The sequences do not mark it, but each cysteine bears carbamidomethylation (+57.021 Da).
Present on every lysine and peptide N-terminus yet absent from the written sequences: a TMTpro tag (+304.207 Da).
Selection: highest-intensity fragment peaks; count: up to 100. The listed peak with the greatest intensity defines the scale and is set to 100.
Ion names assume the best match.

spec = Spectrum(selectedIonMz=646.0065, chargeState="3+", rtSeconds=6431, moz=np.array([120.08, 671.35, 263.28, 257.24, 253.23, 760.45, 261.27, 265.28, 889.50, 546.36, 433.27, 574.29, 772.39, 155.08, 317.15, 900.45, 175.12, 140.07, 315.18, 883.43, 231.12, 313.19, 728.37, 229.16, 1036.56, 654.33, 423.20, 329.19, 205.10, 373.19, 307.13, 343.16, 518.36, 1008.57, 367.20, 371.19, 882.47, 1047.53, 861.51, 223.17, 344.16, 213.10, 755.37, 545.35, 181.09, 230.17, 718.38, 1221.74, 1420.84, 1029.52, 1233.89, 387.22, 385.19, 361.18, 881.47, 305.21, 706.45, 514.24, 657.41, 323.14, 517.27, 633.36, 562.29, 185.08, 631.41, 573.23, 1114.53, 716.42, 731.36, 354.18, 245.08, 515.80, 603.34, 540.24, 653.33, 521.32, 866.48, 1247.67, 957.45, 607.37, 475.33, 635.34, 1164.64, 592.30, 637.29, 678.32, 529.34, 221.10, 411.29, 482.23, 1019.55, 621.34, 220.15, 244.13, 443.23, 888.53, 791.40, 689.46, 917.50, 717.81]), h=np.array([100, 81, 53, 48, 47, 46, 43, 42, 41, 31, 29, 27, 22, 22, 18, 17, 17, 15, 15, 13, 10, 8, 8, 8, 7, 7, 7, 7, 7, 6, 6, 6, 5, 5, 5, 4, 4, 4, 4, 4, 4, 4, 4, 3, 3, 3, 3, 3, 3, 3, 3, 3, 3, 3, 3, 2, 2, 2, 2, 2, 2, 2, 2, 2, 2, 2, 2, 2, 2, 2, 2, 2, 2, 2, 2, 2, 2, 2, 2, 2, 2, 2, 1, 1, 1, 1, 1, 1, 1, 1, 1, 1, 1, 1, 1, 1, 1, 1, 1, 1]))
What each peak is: y1 +R (175.12) | y3 +GE (361.18) | y5 +GV (517.27) | y6 +G (574.29) | y7 +P (671.35) | y8 +T (772.39) | y9 +Q (900.45) | y10 +F (1047.53) | b1 +Q (433.27) | b2 +L (546.36) | b4 +VD (760.45) | b5 +E (889.50) | b6 +F (1036.56) | b7 +Q (1164.64) | y3-NH3 (344.16) | y4-NH3 (443.23) | y7-H2O (653.33) | y7-NH3 (654.33) | y8-NH3 (755.37) | y9-NH3 (883.43) | y10-H2O (1029.52) | y12-H2O^2+ (637.29) | b8-H2O (1247.67) | a2 (518.36) | a5 (861.51) | a6 (1008.57) | internal PG (155.08) | internal DE (245.08) | internal GVGE (343.16) | Imm-F (120.08) | tag ion (305.21)
Suggested sequence: QLVDEFQTPGGVGER
Est. probability: 0.99
PTMs: only the fixed ones
Monoisotopic mass: 1935.0022 Da
Error: -2.4 ppm
Intensity explained: 53%
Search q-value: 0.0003
Organism: Cricetulus griseus
Stretches of unproven order: V3-D4, G11-V12, G13-E14

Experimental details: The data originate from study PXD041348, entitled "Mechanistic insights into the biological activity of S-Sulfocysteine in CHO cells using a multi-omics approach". This one is from Cricetulus griseus. Sample conditions: run type: fraction series; strain: CHO-K1 GS; material: cells; extract: tryptic peptides, high pH reversed-phase fraction; fraction: fraction 2. Digested with trypsin. Acquired on timsTOF Pro.